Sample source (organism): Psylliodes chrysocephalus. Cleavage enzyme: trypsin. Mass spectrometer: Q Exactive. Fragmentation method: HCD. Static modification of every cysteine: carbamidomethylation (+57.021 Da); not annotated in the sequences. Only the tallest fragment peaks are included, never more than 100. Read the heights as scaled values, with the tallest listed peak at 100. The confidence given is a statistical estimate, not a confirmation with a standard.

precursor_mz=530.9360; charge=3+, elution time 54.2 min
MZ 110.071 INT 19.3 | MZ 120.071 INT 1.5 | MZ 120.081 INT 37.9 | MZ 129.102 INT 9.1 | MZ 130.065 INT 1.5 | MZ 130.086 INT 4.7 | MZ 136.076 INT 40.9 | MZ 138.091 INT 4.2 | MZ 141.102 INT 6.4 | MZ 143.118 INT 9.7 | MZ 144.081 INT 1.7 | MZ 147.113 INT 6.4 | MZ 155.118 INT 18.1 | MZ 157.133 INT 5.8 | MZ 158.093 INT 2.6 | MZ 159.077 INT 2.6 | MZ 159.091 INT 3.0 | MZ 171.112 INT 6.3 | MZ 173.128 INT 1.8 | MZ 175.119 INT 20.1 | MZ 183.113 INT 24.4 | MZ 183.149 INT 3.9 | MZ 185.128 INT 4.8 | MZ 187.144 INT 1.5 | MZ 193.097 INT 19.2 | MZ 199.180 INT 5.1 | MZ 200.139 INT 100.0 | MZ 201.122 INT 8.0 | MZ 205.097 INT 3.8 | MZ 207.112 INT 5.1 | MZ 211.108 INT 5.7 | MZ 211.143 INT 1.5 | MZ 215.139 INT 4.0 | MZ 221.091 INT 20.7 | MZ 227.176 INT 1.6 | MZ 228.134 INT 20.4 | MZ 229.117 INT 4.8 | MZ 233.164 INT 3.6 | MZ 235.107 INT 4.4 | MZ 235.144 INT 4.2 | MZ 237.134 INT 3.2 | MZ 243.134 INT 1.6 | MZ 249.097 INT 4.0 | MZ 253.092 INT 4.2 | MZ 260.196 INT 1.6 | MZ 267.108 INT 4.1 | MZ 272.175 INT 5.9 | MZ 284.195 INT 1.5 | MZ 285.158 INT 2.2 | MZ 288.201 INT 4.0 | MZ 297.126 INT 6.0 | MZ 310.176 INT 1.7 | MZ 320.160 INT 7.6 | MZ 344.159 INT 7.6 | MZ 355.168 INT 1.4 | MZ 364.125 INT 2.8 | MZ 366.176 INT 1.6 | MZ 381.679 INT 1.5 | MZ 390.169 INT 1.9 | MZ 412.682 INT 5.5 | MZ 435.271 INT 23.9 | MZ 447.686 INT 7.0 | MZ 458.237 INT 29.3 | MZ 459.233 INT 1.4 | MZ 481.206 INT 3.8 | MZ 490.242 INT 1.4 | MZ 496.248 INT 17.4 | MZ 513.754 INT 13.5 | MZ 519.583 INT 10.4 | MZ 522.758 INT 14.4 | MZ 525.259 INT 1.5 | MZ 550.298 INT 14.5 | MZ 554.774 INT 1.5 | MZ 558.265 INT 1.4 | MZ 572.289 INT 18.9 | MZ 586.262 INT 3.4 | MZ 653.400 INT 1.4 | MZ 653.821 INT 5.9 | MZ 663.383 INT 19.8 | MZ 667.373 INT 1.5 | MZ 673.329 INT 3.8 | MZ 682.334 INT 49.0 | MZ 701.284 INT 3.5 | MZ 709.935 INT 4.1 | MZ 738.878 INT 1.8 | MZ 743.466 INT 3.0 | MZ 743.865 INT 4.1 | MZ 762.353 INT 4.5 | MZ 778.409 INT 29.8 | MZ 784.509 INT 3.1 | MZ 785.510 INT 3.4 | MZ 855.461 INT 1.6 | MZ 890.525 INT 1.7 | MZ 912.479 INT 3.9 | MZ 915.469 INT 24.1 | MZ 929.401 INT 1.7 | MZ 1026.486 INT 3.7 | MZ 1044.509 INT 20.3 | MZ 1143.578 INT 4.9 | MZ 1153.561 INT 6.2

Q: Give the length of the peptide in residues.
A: 13 amino acid residues.

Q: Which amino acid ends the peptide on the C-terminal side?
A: Residue: arginine (R).

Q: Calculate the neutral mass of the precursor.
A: M = (m/z − 1.00728) × 3 = 1589.786 Da.

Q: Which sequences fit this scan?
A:
  NLGYVEHDLDFLR (prob. 99%)

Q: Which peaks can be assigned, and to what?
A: {"175.119": "y1 +R", "288.201": "y2 +L", "435.271": "y3 +F", "550.298": "y4 +D", "663.383": "y5 +L", "778.409": "y6 +D", "915.469": "y7 +H", "458.237": "y7²⁺", "1044.509": "y8 +E", "522.758": "y8²⁺", "1143.578": "y9 +V", "572.289": "y9²⁺", "653.821": "y10²⁺ +Y", "682.334": "y11²⁺ +G", "738.878": "y12²⁺ +L", "228.134": "b2 +NL", "285.158": "b3 +G", "158.093": "y1-NH3", "513.754": "y8-H2O²⁺", "673.329": "y11-H2O²⁺", "211.108": "b2-NH3", "200.139": "a2", "525.259": "p-NH3³⁺", "143.118": "int(LG-CO)", "171.112": "int(LG)", "193.097": "int(GY-CO)", "201.122": "int(VE-CO)", "221.091": "int(GY)", "229.117": "int(VE)", "249.097": "int(EH-H2O)", "253.092": "int(HD)", "267.108": "int(EH)", "320.160": "int(GYV)", "366.176": "int(VEH)", "481.206": "int(VEHD)", "110.071": "imm H", "120.081": "imm F", "136.076": "imm Y"}

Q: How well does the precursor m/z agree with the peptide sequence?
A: The calculated m/z comes out at 530.9352, for an error of +1.5 ppm.

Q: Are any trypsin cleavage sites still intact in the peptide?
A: Missed cleavages: none.